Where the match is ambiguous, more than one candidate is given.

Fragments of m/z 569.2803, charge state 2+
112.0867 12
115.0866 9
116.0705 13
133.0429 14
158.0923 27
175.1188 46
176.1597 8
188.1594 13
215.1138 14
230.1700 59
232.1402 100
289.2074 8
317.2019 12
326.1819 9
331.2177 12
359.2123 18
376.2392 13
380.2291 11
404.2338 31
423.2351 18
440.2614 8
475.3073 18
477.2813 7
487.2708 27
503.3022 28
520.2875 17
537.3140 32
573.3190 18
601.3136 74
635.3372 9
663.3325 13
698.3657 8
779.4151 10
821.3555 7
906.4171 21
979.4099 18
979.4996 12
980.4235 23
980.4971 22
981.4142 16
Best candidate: (+229.16)-SSVC(+57.02)QN(+0.98)GR [99%]
Modified residues: a TMT 6/10/11-plex tag on the N-terminus, carbamidomethylation on C4 and deamidation on N6; Formula: C41[13C]4H77N14[15N]O17S; Theoretical neutral mass: 1136.5447 Da; Precursor error: +1.2 ppm; Backbone bonds with an ion: 6 of 7; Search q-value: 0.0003; Neutral mass: 1136.546 Da
Peak labels:
ion	m/z
imm(R-NH3)	112.09
imm(C(cam))	133.04
y1-NH3	158.09
y1	175.12
y2-NH3	215.11
tag ion	230.17
y2	232.14
a1	289.21
b1	317.20
a2	376.24
b2	404.23
a3	475.31
b3	503.30
a4	635.34
b4	663.33
y7	821.36
b6	906.42

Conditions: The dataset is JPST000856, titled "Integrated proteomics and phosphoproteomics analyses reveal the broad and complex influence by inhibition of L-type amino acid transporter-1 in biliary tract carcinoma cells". The origin of the sample is Homo sapiens. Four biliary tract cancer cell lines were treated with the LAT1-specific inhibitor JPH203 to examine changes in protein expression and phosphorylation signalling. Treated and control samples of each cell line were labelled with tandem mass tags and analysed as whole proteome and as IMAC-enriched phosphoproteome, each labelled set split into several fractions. Experimental condition: strain: KKU-213; material: biliary tract cancer cells; extract: whole proteome. Enzyme used for proteolysis: trypsin. Which instrument? Q Exactive.